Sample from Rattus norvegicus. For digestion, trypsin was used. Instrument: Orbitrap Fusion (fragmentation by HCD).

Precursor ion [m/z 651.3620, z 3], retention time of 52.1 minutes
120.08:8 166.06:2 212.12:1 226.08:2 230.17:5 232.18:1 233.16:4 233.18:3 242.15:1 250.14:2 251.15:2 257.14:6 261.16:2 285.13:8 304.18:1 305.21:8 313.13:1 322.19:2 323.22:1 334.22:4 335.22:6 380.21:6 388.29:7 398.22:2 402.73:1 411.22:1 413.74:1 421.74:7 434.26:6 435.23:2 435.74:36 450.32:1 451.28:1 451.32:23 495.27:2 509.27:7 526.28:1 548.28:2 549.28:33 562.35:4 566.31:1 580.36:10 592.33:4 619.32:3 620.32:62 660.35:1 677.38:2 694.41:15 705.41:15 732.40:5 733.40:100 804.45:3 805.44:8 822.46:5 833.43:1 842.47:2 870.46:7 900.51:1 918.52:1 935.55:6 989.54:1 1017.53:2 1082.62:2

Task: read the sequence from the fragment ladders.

Charge 3+ and m/z 651.3620 put the neutral mass of the precursor at 1951.064 Da.

Starting from water plus a proton (19.018), the y series reads from the C-terminus:
y1 451.32: +432.30 = K(+304.21)
y2 580.36: +129.04 = E
y3 694.41: +114.05 = N
y4 822.46: +128.05 = Q
y5 935.55: +113.09 = L/I
y6 1082.62: +147.07 = F
From the last y ion up to MH+: 869.45 = residues left unassigned

b ladder, read from the N-terminal end, beginning with a proton (1.007):
b1 434.26: +433.25 = E with the terminal +304.21
b2 549.28: +115.02 = D
b3 620.32: +71.04 = A
b4 733.40: +113.08 = L/I
b5 870.46: +137.06 = H
b6 1017.53: +147.07 = F

The spectrum matches [TMTpro]-EDAIHFLQNEK[TMTpro], whose calculated mass is 1951.066 Da. The masses do not tell L from I, so that choice is not read from the ladders.

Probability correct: 99%
Fragment annotation: F immonium (120.08); FL-CO internal (233.16); LQ internal (242.15); IH internal (251.15); HF-CO internal (257.14); FL internal (261.16); HF internal (285.13); whole tag (305.21); AIH internal (322.19); IHF internal (398.22); y4-H2O++ (402.73); b1 (434.26); b5++ (435.74); y1 (451.32); b6++ (509.27); HFLQ internal (526.28); b2 (549.28); y2-H2O (562.35); y2 (580.36); a3 (592.33); b3 (620.32); y3-NH3 (677.38); y3 (694.41); a4 (705.41); b4 (733.40); y4-H2O (804.45); y4-NH3 (805.44); y4 (822.46); a5 (842.47); b5 (870.46); y5-NH3 (918.52); y5 (935.55); a6 (989.54); b6 (1017.53); y6 (1082.62)